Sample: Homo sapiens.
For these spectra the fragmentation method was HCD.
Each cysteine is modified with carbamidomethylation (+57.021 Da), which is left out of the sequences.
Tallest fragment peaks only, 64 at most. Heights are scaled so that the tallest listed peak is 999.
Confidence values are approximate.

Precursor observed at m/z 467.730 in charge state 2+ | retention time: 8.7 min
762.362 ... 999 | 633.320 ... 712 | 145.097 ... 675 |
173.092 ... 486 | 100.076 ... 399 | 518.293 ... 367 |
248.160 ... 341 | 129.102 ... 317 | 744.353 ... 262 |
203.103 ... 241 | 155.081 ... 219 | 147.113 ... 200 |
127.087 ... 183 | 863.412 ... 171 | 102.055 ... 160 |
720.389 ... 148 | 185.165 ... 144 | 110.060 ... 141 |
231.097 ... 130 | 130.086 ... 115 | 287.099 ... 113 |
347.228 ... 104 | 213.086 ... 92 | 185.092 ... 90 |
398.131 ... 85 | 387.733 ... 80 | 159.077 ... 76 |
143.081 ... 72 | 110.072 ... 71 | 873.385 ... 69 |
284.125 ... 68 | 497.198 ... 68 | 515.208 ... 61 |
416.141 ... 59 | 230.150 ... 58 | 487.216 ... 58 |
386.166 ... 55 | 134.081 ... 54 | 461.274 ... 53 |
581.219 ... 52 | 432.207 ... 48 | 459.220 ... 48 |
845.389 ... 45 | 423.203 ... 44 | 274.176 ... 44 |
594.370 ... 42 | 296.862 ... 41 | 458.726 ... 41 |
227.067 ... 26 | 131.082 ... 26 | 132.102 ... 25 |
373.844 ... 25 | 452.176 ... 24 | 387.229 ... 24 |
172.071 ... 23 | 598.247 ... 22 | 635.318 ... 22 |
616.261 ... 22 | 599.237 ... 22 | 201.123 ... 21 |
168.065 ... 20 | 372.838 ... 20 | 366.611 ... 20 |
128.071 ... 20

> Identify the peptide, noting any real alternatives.
ATEDGNVTK
Certainty: 99%

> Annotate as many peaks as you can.
147.113: y1 | 248.160: y2 | 347.228: y3 | 461.274: y4 | 518.293: y5 | 633.320: y6 | 762.362: y7 | 863.412: y8 | 432.207: y8 2+ | 173.092: b2 | 129.102: y1-H2O | 130.086: y1-NH3 | 230.150: y2-H2O | 744.353: y7-H2O | 423.203: y8-H2O 2+ | 155.081: b2-H2O | 284.125: b3-H2O | 145.097: a2 | 458.726: precursor-H2O 2+ | 172.071: int. GN | 201.123: int. VT | 203.103: int. TE-CO | 213.086: int. TE-H2O | 231.097: int. TE | 287.099: int. DGN | 386.166: int. DGNV | 416.141: int. EDGN | 102.055: immonium E

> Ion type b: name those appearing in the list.
b2.

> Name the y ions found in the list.
y1, y2, y3, y4, y5, y6, y7 and y8.